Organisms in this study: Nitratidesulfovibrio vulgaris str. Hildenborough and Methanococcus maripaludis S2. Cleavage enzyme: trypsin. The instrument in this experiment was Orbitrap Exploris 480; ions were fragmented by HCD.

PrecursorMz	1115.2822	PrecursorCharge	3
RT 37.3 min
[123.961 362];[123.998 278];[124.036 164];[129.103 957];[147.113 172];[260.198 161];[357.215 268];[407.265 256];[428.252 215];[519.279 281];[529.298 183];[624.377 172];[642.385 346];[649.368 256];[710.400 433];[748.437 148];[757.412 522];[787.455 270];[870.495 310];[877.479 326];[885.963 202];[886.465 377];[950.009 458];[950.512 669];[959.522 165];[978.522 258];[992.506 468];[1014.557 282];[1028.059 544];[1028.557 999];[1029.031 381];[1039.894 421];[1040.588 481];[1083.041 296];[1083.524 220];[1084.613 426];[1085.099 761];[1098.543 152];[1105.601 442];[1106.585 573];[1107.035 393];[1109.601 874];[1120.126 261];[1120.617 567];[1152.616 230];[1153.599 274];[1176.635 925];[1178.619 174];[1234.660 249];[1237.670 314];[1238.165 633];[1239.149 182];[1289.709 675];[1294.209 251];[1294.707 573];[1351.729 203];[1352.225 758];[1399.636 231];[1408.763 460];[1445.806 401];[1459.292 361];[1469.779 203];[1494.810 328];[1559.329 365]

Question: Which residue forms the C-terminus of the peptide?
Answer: Residue: lysine (K).

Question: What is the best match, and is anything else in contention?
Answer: KVEATIDLGISGKDEVDKGVIAIDEVNGAFLK 99%

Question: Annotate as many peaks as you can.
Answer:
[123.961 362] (?);[123.998 278] (?);[124.036 164] (?);[129.103 957] (y1-H2O);[147.113 172] (y1);[260.198 161] (y2);[357.215 268] (b3);[407.265 256] (y3);[428.252 215] (b4);[519.279 281] (?);[529.298 183] (b5);[624.377 172] (b6-H2O);[642.385 346] (b6);[649.368 256] (y6);[710.400 433] (?);[748.437 148] (y7);[757.412 522] (b7);[787.455 270] (y15²⁺);[870.495 310] (b8);[877.479 326] (y8);[885.963 202] (b17²⁺);[886.465 377] (b17²⁺ isotope);[950.009 458] (b18²⁺);[950.512 669] (y18-NH3²⁺);[959.522 165] (?);[978.522 258] (b19²⁺);[992.506 468] (y9);[1014.557 282] (?);[1028.059 544] (b20²⁺);[1028.557 999] (b20²⁺ isotope);[1029.031 381] (?);[1039.894 421] (?);[1040.588 481] (b10);[1083.041 296] (?);[1083.524 220] (?);[1084.613 426] (b21²⁺);[1085.099 761] (?);[1098.543 152] (?);[1105.601 442] (y10);[1106.585 573] (?);[1107.035 393] (?);[1109.601 874] (prec-NH3³⁺);[1120.126 261] (b22²⁺);[1120.617 567] (?);[1152.616 230] (y22²⁺);[1153.599 274] (?);[1176.635 925] (y11);[1178.619 174] (?);[1234.660 249] (?);[1237.670 314] (y24²⁺);[1238.165 633] (y24²⁺ isotope);[1239.149 182] (?);[1289.709 675] (y12);[1294.209 251] (y25²⁺);[1294.707 573] (y25²⁺ isotope);[1351.729 203] (y26²⁺);[1352.225 758] (?);[1399.636 231] (?);[1408.763 460] (?);[1445.806 401] (y14);[1459.292 361] (?);[1469.779 203] (?);[1494.810 328] (?);[1559.329 365] (?)

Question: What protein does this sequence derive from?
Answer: Methyl-accepting chemotaxis protein (MCP) (MMP0929, Q6LYQ9, Methanococcus maripaludis), residues 360 to 391.

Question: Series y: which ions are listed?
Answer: y1, y2, y3, y6, y7, y8, y9, y10, y11, y12, y14, y15, y22, y24, y25 and y26.

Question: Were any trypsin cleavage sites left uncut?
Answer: 3, after K1, K13 and K18.